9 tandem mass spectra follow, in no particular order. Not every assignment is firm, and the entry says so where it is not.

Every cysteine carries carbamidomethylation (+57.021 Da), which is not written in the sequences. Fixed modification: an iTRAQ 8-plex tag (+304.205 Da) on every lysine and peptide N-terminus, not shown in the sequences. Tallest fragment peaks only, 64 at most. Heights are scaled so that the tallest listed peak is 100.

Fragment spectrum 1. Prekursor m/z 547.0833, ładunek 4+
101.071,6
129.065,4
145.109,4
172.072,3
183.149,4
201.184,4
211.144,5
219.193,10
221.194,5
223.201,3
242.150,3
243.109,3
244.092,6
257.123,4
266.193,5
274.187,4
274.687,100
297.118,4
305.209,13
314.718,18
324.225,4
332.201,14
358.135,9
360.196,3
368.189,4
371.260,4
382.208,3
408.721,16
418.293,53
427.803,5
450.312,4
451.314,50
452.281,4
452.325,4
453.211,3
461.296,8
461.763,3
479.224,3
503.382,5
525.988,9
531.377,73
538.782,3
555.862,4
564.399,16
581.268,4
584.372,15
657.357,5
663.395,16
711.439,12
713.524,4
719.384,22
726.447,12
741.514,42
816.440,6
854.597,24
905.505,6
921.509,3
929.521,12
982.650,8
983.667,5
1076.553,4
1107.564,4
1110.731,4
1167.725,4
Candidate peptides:
  ILPLIQQGLNGADPK (0.99)
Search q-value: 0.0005; Protein match: Importin N-terminal domain-containing protein (PHATRDRAFT_21667, B7G3I0)
Assignments:
| m/z | ion |
|---|---|
| 101.071 | imm. Q |
| 129.065 | internal GA |
| 172.072 | internal NG |
| 183.149 | internal LP-CO |
| 211.144 | internal LP |
| 242.150 | internal IQ |
| 243.109 | internal NGA |
| 244.092 | internal GAD |
| 257.123 | internal QQ |
| 274.687 | y2++ |
| 305.209 | whole tag |
| 324.225 | internal LPL |
| 332.201 | y3++ |
| 358.135 | internal NGAD |
| 418.293 | b1 |
| 451.314 | y1 |
| 452.281 | internal PLIQ |
| 503.382 | a2 |
| 531.377 | b2 |
| 657.357 | y10-H2O++ |
| 663.395 | y3 |
| 741.514 | b4 |
| 854.597 | b5 |
| 905.505 | y6 |
| 982.650 | b6 |
| 1167.725 | b8 |

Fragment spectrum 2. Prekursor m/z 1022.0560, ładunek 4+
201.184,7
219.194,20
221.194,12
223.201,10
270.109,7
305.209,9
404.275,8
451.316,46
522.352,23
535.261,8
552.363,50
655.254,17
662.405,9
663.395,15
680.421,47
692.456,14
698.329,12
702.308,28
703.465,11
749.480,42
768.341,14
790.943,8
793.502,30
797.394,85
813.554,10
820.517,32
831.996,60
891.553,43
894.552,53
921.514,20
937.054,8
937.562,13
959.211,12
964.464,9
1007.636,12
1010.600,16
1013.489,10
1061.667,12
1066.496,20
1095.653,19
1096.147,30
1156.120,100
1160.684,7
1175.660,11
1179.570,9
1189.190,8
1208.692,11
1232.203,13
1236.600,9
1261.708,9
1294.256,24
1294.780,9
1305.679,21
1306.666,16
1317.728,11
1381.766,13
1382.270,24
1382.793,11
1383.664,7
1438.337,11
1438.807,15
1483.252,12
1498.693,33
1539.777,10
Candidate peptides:
  DDYVPGDLGFDPLGLKPSDPEELITLQTK (0.99)
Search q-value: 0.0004; Protein match: Uncharacterized protein (PTTT1_LOCUS39300, A0A8J9SEX7)
Assignments:
| m/z | ion |
|---|---|
| 270.109 | internal PGD |
| 305.209 | whole tag |
| 451.316 | y1 |
| 535.261 | b2 |
| 552.363 | y2 |
| 655.254 | internal PSDPEE |
| 662.405 | y3-H2O |
| 663.395 | y3-NH3 |
| 680.421 | y3 |
| 698.329 | b3 |
| 793.502 | y4 |
| 797.394 | b4 |
| 894.552 | y5 |
| 1007.636 | y6 |
| 1066.496 | b7 |
| 1156.120 | b16++ |
| 1160.684 | y15++ |
| 1179.570 | b8 |
| 1189.190 | y16++ |
| 1236.600 | b9 |
| 1294.256 | y18++ |
| 1305.679 | b19++ |
| 1383.664 | b10 |
| 1483.252 | b22++ |
| 1498.693 | b11 |
| 1539.777 | b23++ |

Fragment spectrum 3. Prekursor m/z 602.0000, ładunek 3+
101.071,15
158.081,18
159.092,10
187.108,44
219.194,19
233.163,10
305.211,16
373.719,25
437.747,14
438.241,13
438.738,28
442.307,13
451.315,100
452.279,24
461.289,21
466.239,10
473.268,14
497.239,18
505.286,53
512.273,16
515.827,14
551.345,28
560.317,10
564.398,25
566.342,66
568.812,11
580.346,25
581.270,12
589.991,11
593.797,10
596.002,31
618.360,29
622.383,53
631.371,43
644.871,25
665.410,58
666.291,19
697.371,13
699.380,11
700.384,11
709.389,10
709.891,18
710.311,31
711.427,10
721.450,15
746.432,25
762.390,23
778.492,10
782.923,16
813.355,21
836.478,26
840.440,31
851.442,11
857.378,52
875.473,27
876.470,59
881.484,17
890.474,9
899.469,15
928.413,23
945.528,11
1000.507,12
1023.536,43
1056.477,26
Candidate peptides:
  SILWTTTHNISAR (0.70)
  something else (0.30)
Assignments:
| m/z | ion |
|---|---|
| 159.092 | imm. W |
| 305.211 | whole tag |
| 560.317 | y5 |
| 593.797 | y10++ |
| 596.002 | p-H2O+++ |
| 697.371 | y6 |
| 899.469 | y8 |
| 1000.507 | y9 |

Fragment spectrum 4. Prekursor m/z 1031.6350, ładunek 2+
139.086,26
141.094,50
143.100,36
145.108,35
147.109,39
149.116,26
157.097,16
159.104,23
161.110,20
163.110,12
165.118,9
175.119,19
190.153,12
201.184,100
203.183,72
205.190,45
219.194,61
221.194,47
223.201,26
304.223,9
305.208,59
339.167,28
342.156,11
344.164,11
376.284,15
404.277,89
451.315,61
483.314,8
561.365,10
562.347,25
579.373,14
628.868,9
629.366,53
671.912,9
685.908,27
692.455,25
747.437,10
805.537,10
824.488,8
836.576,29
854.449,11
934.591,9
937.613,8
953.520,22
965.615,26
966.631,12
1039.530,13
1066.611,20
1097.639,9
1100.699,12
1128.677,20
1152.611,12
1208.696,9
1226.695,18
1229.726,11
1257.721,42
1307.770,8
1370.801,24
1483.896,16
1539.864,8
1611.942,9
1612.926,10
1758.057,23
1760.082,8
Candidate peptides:
  VKEYELLQK (0.99)
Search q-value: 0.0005; Protein match: 50S ribosomal protein L5, chloroplastic (PTTT1_LOCUS32533, A0A8J9SAR4)
Assignments:
| m/z | ion |
|---|---|
| 305.208 | whole tag |
| 376.284 | a1 |
| 404.277 | b1 |
| 451.315 | y1 |
| 561.365 | y2-H2O |
| 562.347 | y2-NH3 |
| 579.373 | y2 |
| 629.366 | b5++ |
| 685.908 | b6++ |
| 692.455 | y3 |
| 805.537 | y4 |
| 836.576 | b2 |
| 854.449 | internal KEYE |
| 934.591 | y5 |
| 937.613 | a3 |
| 965.615 | b3 |
| 1097.639 | y6 |
| 1128.677 | b4 |
| 1226.695 | y7 |
| 1229.726 | a5 |
| 1257.721 | b5 |
| 1370.801 | b6 |
| 1483.896 | b7 |
| 1611.942 | b8 |

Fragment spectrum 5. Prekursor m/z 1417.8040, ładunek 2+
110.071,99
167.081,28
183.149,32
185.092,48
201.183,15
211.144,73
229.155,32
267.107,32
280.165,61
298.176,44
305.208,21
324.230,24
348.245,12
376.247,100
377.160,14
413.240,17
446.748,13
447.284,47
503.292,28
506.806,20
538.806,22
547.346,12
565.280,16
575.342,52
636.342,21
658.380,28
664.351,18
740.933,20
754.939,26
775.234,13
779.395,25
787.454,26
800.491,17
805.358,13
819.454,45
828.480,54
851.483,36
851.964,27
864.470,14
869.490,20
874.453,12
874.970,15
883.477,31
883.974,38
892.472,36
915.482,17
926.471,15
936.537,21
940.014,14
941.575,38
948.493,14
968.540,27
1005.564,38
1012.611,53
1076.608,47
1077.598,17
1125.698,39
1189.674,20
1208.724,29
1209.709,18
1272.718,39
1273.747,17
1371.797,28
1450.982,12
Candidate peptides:
  AAQM(ox)GILALM(ox)VHEQLGVPIIPSLP (0.90)
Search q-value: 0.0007; Protein match: Uncharacterized protein (PTTT1_LOCUS15334, A0A8J9T9Z0)
Assignments:
| m/z | ion |
|---|---|
| 110.071 | imm. H |
| 211.144 | y2-H2O |
| 229.155 | y2 |
| 298.176 | y3-H2O |
| 305.208 | whole tag |
| 376.247 | b1 |
| 413.240 | y4 |
| 447.284 | b2 |
| 547.346 | a3 |
| 575.342 | b3 |
| 658.380 | b4-CH4SO |
| 740.933 | y14-H2O++ |
| 779.395 | b5 |
| 828.480 | b6-CH4SO |
| 874.453 | b6-H2O |
| 892.472 | b6 |
| 915.482 | b14++ |
| 1005.564 | b7 |
| 1076.608 | b8 |
| 1189.674 | b9 |
| 1272.718 | b10-CH4SO |
| 1371.797 | b11-CH4SO |

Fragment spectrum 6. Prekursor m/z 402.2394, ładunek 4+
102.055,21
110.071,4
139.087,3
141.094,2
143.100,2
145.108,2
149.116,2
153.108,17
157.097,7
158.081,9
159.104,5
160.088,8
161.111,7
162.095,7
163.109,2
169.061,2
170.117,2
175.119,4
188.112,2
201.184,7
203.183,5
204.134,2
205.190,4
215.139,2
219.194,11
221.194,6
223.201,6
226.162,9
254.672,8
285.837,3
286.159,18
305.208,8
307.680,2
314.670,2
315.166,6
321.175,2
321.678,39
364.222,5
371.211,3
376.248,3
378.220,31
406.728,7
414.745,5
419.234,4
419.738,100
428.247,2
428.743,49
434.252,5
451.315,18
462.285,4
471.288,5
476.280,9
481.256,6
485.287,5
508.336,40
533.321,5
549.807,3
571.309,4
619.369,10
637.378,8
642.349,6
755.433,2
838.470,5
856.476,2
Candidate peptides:
  EHALTIEGK (0.99)
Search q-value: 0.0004; Protein match: T-complex protein 1 subunit eta (PHATRDRAFT_37131, B7G279)
Assignments:
| m/z | ion |
|---|---|
| 102.055 | imm. E |
| 110.071 | imm. H |
| 215.139 | internal LT |
| 226.162 | y1++ |
| 254.672 | y2++ |
| 286.159 | b2++ |
| 321.678 | b3++ |
| 378.220 | b4++ |
| 419.738 | b5-H2O++ |
| 428.743 | b5++ |
| 434.252 | b1 |
| 451.315 | y1 |
| 476.280 | b6-H2O++ |
| 485.287 | b6++ |
| 508.336 | y2 |
| 549.807 | b7++ |
| 571.309 | b2 |
| 619.369 | y3-H2O |
| 637.378 | y3 |
| 642.349 | b3 |
| 755.433 | b4 |
| 838.470 | b5-H2O |
| 856.476 | b5 |

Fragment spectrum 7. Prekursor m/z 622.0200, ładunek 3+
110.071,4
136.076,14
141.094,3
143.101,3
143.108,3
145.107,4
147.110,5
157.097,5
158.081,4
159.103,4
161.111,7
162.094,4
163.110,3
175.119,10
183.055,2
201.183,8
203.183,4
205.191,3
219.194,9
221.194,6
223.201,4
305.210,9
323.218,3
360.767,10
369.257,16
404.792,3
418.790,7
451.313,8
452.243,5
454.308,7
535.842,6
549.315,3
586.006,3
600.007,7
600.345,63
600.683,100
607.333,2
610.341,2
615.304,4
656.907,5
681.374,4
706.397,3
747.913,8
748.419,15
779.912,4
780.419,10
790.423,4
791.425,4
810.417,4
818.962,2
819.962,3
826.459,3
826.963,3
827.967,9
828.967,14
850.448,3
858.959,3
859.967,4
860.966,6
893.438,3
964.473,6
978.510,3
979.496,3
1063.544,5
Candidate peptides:
  KVAYIEETM(ox)R (0.90)
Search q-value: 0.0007; Protein match: ABC1 atypical kinase-like domain-containing protein (PHATRDRAFT_bd474, B7S438)
Assignments:
| m/z | ion |
|---|---|
| 136.076 | imm. Y |
| 175.119 | y1 |
| 305.210 | whole tag |
| 369.257 | b1++ |
| 418.790 | b2++ |
| 454.308 | b3++ |
| 535.842 | b4++ |
| 600.683 | p-CH4SO+++ |
| 656.907 | b6++ |
| 964.473 | y8-CH4SO |

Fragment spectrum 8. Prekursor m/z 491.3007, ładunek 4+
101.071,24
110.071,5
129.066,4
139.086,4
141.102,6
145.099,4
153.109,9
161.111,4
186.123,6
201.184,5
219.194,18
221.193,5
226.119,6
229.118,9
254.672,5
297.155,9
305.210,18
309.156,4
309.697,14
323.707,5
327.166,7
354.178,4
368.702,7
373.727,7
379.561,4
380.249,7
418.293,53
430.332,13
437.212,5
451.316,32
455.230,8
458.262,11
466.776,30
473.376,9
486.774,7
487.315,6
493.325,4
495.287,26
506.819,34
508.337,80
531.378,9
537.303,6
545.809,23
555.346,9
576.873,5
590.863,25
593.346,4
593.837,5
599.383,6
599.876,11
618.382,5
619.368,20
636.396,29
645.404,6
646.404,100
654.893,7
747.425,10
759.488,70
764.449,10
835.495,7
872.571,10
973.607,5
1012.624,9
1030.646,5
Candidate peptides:
  ILDLLTGPAQQGK (0.99)
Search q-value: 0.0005; Protein match: ATP-dependent protease ATPase subunit HslU (PHATR_41790, B5Y4Z9)
Assignments:
| m/z | ion |
|---|---|
| 101.071 | imm. Q |
| 226.119 | internal GPA |
| 229.118 | internal LD |
| 254.672 | y2++ |
| 297.155 | internal PAQ |
| 305.210 | whole tag |
| 327.166 | internal TGPA |
| 354.178 | internal GPAQ |
| 418.293 | b1 |
| 451.316 | y1 |
| 458.262 | y6-NH3++ |
| 466.776 | y6++ |
| 486.774 | y7-NH3++ |
| 495.287 | y7++ |
| 508.337 | y2 |
| 531.378 | b2 |
| 545.809 | y8++ |
| 593.346 | y9-H2O++ |
| 593.837 | y9-NH3++ |
| 618.382 | y3-H2O |
| 619.368 | y3-NH3 |
| 636.396 | y3 |
| 646.404 | b3 |
| 747.425 | y4-NH3 |
| 759.488 | b4 |
| 764.449 | y4 |
| 835.495 | y5 |
| 872.571 | b5 |
| 1012.624 | b7-H2O |
| 1030.646 | b7 |

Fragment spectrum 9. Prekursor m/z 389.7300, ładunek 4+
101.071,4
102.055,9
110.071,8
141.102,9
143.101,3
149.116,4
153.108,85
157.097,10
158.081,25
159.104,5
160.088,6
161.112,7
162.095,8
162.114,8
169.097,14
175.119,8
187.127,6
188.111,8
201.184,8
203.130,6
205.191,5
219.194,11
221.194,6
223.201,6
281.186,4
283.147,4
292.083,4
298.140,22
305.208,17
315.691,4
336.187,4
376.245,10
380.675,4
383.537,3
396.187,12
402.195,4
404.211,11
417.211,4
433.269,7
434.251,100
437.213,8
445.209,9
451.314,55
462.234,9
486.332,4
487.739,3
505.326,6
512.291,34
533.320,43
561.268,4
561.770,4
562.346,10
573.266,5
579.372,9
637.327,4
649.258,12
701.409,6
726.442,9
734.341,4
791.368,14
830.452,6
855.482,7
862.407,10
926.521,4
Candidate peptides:
  EVPAEFQK (0.99)
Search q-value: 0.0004; Protein match: Twin-arginine translocase TatA/TatE family subunit (PTTT1_LOCUS39546, A0A8J9TU44)
Assignments:
| m/z | ion |
|---|---|
| 101.071 | imm. Q |
| 102.055 | imm. E |
| 298.140 | internal PAE |
| 305.208 | whole tag |
| 434.251 | b1 |
| 451.314 | y1 |
| 505.326 | a2 |
| 512.291 | y6++ |
| 533.320 | b2 |
| 562.346 | y2-NH3 |
| 573.266 | internal PAEFQ |
| 579.372 | y2 |
| 701.409 | b4 |
| 726.442 | y3 |
| 830.452 | b5 |
| 855.482 | y4 |
| 926.521 | y5 |

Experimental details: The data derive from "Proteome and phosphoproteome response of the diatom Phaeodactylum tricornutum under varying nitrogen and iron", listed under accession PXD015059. The sample was prepared from Phaeodactylum tricornutum. Protein digestion was performed with trypsin. Mass spectrometer used: LTQ Orbitrap Velos.